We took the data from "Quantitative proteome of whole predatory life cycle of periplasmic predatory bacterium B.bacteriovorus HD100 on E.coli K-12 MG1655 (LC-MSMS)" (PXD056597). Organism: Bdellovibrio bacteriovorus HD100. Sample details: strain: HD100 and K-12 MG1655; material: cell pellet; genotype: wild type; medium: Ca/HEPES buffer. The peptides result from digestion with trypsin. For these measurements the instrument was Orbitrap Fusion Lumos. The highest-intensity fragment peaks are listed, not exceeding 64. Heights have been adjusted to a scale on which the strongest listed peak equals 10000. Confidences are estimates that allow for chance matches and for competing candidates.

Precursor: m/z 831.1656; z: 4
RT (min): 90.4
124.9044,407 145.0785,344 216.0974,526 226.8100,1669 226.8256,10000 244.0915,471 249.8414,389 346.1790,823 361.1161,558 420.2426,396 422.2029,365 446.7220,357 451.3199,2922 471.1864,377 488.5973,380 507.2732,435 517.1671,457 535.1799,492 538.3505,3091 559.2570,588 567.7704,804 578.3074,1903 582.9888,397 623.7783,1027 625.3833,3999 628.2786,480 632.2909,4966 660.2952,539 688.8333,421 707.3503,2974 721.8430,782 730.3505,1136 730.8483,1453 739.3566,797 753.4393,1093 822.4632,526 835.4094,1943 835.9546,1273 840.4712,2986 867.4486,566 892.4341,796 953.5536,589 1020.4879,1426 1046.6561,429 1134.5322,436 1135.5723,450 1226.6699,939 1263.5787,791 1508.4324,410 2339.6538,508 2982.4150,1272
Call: [TMTpro]-DSAEQGQNEITMLISSMNDISQSSK[TMTpro] - almost certain
Chemical formula: C124[13C]14H231N33[15N]4O52S2; Monoisotopic mass: 3320.6361 Da; Precursor mass error: -0.9 ppm; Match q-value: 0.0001; Species: Bdellovibrio bacteriovorus; Precursor neutral mass: 3320.633 Da
Matched peaks: internal SQ at 216.10 | internal NE at 244.09 | internal ITM at 346.18 | internal MND at 361.12 | b1 at 420.24 | y1 at 451.32 | b2 at 507.27 | y2 at 538.35 | b3 at 578.31 | y3 at 625.38 | b4 at 707.35 | y4 at 753.44 | y5-H2O at 822.46 | b5 at 835.41 | y5 at 840.47 | b6 at 892.43 | y6 at 953.55 | b7 at 1020.49 | b8 at 1134.53 | b9 at 1263.58